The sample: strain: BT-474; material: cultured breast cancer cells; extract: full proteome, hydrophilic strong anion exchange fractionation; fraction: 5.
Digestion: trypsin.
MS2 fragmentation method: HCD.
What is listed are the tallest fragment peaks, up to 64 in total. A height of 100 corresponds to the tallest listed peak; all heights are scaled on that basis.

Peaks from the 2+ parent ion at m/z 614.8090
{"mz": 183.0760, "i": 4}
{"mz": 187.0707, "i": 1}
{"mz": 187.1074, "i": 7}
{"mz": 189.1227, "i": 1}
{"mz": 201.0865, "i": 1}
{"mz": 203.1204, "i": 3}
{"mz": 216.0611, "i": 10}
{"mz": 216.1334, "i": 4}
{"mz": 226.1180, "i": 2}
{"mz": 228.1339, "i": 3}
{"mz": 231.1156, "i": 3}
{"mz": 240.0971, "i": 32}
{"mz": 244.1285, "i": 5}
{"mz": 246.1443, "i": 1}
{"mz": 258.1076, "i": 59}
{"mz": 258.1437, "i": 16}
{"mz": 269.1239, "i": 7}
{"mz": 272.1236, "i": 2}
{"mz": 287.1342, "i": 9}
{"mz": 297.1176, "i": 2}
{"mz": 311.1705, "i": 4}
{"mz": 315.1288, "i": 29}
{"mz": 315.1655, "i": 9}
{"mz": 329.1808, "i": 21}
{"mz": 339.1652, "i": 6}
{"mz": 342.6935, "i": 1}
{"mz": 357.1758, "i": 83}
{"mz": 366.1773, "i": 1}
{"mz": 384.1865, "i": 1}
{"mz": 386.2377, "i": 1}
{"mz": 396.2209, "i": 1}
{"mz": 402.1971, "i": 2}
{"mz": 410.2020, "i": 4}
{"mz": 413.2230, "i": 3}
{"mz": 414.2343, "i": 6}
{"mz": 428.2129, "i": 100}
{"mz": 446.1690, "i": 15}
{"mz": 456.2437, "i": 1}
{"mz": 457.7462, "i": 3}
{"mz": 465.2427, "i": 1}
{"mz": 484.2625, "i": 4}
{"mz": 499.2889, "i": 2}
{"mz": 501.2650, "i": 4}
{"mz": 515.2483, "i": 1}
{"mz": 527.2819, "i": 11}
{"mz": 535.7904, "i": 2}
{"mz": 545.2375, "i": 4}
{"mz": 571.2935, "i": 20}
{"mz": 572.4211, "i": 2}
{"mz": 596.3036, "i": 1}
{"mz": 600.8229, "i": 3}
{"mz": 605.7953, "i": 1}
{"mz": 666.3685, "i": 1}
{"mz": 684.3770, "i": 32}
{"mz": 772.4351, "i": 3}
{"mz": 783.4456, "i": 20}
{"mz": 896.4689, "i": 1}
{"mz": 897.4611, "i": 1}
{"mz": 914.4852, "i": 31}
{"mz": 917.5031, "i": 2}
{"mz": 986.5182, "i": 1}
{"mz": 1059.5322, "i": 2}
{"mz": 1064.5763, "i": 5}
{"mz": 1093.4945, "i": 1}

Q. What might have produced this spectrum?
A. [Carbamyl]-DGVMVLSATHR
Confidence: 99%
Alternative assignments: n/a

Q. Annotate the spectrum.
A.
ion	m/z
b2	216.06
a3	287.13
b3-18	297.12
b3	315.13
y6^2	342.69
y3	413.22
b4	446.17
y8^2	457.75
y4	484.26
y10-17^2	527.28
y10^2	535.79
b5	545.24
y5	571.29
y6-18	666.37
y6	684.38
y7	783.45
y8-18	896.47
y8-17	897.46
y8	914.49

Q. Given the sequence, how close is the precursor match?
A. The theoretical m/z is 614.8088, which gives an error of +0.4 ppm.